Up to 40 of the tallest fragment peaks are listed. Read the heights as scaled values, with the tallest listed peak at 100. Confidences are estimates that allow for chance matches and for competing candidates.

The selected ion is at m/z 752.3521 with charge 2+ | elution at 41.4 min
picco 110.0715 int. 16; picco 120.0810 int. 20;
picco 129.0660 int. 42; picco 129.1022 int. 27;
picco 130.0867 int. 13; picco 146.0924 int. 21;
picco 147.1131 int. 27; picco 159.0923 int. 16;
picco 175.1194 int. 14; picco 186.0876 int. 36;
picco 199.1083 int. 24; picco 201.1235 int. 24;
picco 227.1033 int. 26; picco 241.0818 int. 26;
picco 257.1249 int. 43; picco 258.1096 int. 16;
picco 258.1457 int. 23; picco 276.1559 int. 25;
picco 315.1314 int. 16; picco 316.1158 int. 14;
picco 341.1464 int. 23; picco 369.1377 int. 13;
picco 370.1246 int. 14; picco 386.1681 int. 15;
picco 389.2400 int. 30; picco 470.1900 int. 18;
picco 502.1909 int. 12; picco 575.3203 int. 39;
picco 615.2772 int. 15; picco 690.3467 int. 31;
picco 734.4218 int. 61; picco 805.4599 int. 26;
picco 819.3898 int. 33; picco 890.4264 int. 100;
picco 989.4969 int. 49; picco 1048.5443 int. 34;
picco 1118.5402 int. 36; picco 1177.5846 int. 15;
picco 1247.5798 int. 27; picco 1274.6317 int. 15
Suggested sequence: AGQEEVAEDWLEK - almost certain
Elemental formula: C65H98N16O25; Intensity explained: 64%; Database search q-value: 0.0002; Neutral mass: 1502.690 Da; Order taken from the database: A1-G2
Assignments: 890.4264 y(7) | 989.4969 y(8) | 257.1249 b(3) | 129.0660 b(2) | 575.3203 y(4) | 186.0876 int GQ | 1118.5402 y(9) | 819.3898 y(6) | 690.3467 y(5) | 389.2400 y(3) | 147.1131 y(1) | 129.1022 y(1)-H2O | 1247.5798 y(10) | 276.1559 y(2) | 258.1457 y(2)-H2O | 315.1314 int GQE | 258.1096 int QE | 159.0923 imm W | 386.1681 b(4) | 316.1158 int AED | 369.1377 b(4)-NH3 | 130.0867 y(1)-NH3 | 502.1909 int AEDW
Likely also present: EVPENEAPTTFLR (2+, m/z 751.88): 175.1194 y(1) | 734.4218 y(6) | 805.4599 y(7) | 1048.5443 y(9) | 1177.5846 y(10) | 1274.6317 y(11)

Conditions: Protein cleavage by trypsin. The technique used to fragment the peptides was HCD.